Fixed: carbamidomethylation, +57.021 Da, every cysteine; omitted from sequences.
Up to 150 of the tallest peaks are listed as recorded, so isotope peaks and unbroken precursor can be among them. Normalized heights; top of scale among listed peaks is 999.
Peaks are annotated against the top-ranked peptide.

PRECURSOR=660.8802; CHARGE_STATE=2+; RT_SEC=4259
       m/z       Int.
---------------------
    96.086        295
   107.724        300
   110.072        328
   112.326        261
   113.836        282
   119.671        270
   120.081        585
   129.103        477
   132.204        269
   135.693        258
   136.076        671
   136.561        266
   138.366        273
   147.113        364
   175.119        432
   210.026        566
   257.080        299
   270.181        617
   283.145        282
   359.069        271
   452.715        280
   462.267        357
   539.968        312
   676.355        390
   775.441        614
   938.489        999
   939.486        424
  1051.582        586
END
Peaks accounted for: Imm-Y = 136.076 | y1 = 175.119 | b3 = 270.181 | y4 = 462.267 | y6 = 676.355 | y7 = 775.441 | y8 = 938.489 | y8 iso1 = 939.486 | y9 = 1051.582
Candidate: LGVLYVVDSVTR (prob. 0.99)
Modified residues: none | Formula: C60H101N15O18 | Theoretical neutral mass: 1319.7449 Da | Precursor mass error: +0.7 ppm | Share of listed intensity explained: 45% | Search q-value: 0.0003 | Organism: Aspergillus brasiliensis | Measured neutral mass: 1319.746 Da | Order taken from the database: L1-V3, V7-D8, S9-T11

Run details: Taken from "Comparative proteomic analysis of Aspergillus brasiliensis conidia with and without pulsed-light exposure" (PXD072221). The sample derives from Aspergillus brasiliensis CBS 101740. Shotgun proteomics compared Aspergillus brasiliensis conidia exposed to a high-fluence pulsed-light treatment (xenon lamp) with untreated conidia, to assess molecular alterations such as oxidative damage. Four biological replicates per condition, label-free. Recorded for this sample: strain: CBS 101740; material: conidia; treatment: pulsed light; dose: 1.24 J/cm2. The enzyme used for digestion was trypsin. These spectra were measured on Q Exactive HF.